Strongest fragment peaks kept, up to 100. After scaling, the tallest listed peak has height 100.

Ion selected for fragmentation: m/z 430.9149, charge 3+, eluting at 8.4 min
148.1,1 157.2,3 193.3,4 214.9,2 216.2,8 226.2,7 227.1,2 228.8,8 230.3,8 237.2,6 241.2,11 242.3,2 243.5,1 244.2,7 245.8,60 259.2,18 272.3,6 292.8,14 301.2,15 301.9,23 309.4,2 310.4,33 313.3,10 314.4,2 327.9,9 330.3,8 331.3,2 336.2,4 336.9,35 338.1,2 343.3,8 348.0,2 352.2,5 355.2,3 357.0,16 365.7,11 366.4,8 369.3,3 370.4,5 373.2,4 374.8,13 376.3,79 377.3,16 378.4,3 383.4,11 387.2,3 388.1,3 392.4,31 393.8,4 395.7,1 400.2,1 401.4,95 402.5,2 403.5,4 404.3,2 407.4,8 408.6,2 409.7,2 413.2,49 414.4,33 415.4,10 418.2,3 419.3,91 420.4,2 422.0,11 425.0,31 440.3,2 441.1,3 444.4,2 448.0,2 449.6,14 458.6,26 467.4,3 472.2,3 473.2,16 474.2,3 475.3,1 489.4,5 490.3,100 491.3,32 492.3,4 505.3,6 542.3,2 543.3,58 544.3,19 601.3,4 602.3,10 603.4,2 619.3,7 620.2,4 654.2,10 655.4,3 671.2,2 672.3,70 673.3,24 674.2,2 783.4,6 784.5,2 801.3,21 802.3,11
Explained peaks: 490.3 = y(2), 401.4 = b(5)++, 376.3 = y(1), 672.3 = b(4), 245.8 = y(2)++, 543.3 = b(3), 336.9 = b(4)++, 310.4 = y(3)++, 491.3 = y(2) iso1, 392.4 = b(5)-H2O++, 425.0 = precursor-H2O+++, 458.6 = b(6)++, 673.3 = b(4) iso1, 801.3 = b(5), 544.3 = b(3) iso1, 377.3 = y(1) iso1, 473.2 = y(2)-NH3, 374.8 = y(4)++, 802.3 = b(5) iso1, 602.3 = y(3)-NH3, 327.9 = b(4)-H2O++, 343.3 = b(1), 619.3 = y(3), 601.3 = y(3)-H2O, 474.2 = y(2)-NH3 iso1, 603.4 = y(3)-NH3 iso1
Call: [TMT6plex]-LAEEENK[TMT6plex] (confident)
PTMs: a TMT 6/10/11-plex tag on the N-terminus and a TMT 6/10/11-plex tag on K7; Calculated monoisotopic mass: 1289.7233 Da; Precursor mass error: -0.3 ppm; Explained intensity: 59%; Bond coverage: 5 of 6; Source protein: Peptidyl-prolyl cis-trans isomerase FKBP4 (FKBP4, Q02790); Location: 418-424; Stretches of unproven order: A2-E3

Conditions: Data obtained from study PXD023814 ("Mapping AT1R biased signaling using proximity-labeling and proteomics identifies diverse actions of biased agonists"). The material is from Homo sapiens. The study maps proteins near the angiotensin II type 1 receptor (AT1R) after stimulation with six ligands of different bias (full agonist, partial agonist, G protein-biased and beta-arrestin-biased agonists) at 90 s, 10 min and 60 min, using APEX peroxidase proximity labeling in receptor-overexpressing cells. Biotinylated proteins were enriched and quantified by multiplexed TMT proteomics, with four independent experiments per time point. Sample conditions: material: cells (streptavidin-enriched proximity-labeled proteins); genotype: doxycycline-inducible AT1R-APEX overexpression; extract: biotin-streptavidin enrichment; method: TMT multiplexed labeling, Orbitrap. Digestion was done with trypsin. Fragmentation: CID. Fragments were measured at unit resolution, so match them within 0.5 m/z.